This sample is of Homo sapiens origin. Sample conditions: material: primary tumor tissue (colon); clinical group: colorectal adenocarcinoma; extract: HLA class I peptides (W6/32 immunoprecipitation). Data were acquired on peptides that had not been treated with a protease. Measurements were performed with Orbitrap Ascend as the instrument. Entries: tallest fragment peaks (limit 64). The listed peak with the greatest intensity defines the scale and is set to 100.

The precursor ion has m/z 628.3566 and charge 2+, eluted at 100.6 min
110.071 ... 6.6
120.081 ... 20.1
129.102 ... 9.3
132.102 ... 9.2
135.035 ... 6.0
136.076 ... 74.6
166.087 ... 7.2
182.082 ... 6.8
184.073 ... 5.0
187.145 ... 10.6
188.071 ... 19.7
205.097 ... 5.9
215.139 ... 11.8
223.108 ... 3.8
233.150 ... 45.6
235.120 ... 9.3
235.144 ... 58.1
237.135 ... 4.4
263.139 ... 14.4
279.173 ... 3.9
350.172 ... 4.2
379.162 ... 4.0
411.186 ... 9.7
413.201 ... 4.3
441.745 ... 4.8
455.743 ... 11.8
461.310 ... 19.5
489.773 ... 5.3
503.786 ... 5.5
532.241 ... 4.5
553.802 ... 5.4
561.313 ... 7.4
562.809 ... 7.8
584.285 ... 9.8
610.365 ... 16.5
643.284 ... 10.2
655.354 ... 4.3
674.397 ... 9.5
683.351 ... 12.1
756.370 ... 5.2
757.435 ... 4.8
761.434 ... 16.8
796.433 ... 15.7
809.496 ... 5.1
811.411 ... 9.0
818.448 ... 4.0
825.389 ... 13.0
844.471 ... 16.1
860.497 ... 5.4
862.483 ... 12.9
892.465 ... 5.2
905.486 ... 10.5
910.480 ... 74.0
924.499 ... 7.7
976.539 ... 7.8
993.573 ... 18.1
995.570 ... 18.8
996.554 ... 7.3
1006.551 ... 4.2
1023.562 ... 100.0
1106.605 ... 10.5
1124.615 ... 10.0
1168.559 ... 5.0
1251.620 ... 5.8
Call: VYSPHVLNLTL
Estimated probability: 99%
Chemical formula: C59H94N14O16
Calculated mass: 1254.6972 Da
Backbone bonds with an ion: 9 of 10
Residues whose order the peaks leave open: V1-Y2
Annotated peaks:
110.071 ... 6.6 "H immonium"
120.081 ... 20.1 "unassigned"
129.102 ... 9.3 "unassigned"
132.102 ... 9.2 "y1"
135.035 ... 6.0 "unassigned"
136.076 ... 74.6 "Y immonium"
166.087 ... 7.2 "unassigned"
182.082 ... 6.8 "unassigned"
184.073 ... 5.0 "unassigned"
187.145 ... 10.6 "unassigned"
188.071 ... 19.7 "unassigned"
205.097 ... 5.9 "unassigned"
215.139 ... 11.8 "y2-H2O"
223.108 ... 3.8 "unassigned"
233.150 ... 45.6 "y2"
235.120 ... 9.3 "internal PH"
235.144 ... 58.1 "a2"
237.135 ... 4.4 "internal HV"
263.139 ... 14.4 "b2"
279.173 ... 3.9 "unassigned"
350.172 ... 4.2 "b3"
379.162 ... 4.0 "unassigned"
411.186 ... 9.7 "unassigned"
413.201 ... 4.3 "unassigned"
441.745 ... 4.8 "unassigned"
455.743 ... 11.8 "b8++"
461.310 ... 19.5 "unassigned"
489.773 ... 5.3 "unassigned"
503.786 ... 5.5 "unassigned"
532.241 ... 4.5 "unassigned"
553.802 ... 5.4 "b10-H2O++"
561.313 ... 7.4 "internal PHVLN"
562.809 ... 7.8 "b10++"
584.285 ... 9.8 "b5"
610.365 ... 16.5 "unassigned"
643.284 ... 10.2 "unassigned"
655.354 ... 4.3 "a6"
674.397 ... 9.5 "internal PHVLNL"
683.351 ... 12.1 "b6"
756.370 ... 5.2 "unassigned"
757.435 ... 4.8 "unassigned"
761.434 ... 16.8 "unassigned"
796.433 ... 15.7 "b7"
809.496 ... 5.1 "y7"
811.411 ... 9.0 "unassigned"
818.448 ... 4.0 "unassigned"
825.389 ... 13.0 "unassigned"
844.471 ... 16.1 "unassigned"
860.497 ... 5.4 "unassigned"
862.483 ... 12.9 "unassigned"
892.465 ... 5.2 "b8-H2O"
905.486 ... 10.5 "unassigned"
910.480 ... 74.0 "b8"
924.499 ... 7.7 "unassigned"
976.539 ... 7.8 "y9-NH3"
993.573 ... 18.1 "y9"
995.570 ... 18.8 "a9"
996.554 ... 7.3 "unassigned"
1006.551 ... 4.2 "unassigned"
1023.562 ... 100.0 "b9"
1106.605 ... 10.5 "b10-H2O"
1124.615 ... 10.0 "b10"
1168.559 ... 5.0 "unassigned"
1251.620 ... 5.8 "unassigned"